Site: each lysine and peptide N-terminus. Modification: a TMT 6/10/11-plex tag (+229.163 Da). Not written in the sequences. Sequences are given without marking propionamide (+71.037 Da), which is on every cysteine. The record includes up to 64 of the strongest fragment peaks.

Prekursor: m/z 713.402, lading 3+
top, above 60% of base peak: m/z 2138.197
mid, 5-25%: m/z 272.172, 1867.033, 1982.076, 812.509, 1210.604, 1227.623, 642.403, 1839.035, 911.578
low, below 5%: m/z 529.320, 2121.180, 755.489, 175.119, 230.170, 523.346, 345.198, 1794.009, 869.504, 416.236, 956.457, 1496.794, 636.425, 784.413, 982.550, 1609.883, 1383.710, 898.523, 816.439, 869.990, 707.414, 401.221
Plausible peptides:
- DALLLGVPAGSNPFREPR (0.99)
Calculated monoisotopic mass: 2137.1847 Da
Matched intensity: 89%
Backbone bonds with an ion: 10 of 17
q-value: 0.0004
Organism: Mus musculus
Residues whose order the peaks leave open: P8-R15
Fragment ions: 175.119 -> y1, 272.172 -> y2, 1227.623 -> y11, 1383.710 -> y13, 1496.794 -> y14, 1609.883 -> y15, 1794.009 -> y17, 345.198 -> b1, 416.236 -> b2, 529.320 -> b3, 642.403 -> b4, 755.489 -> b5, 812.509 -> b6, 911.578 -> b7, 869.504 -> b15^2+, 1867.033 -> b16, 982.550 -> b17^2+, 784.413 -> y6-17, 1210.604 -> y11-17, 1839.035 -> a16, 2138.197 -> precursor, 230.170 -> cleaved tag

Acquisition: Taxonomy: Mus musculus. Sample details: material: brain myelin; mixed conditions: wild type and FA2H knockout at 6, 13 and 17 months. Enzymatic digestion was performed using trypsin. Measurements were performed with LTQ Orbitrap Velos as the instrument. The peak lists were processed by MaxQuant, which moves fragments of known charge to their 1+ m/z.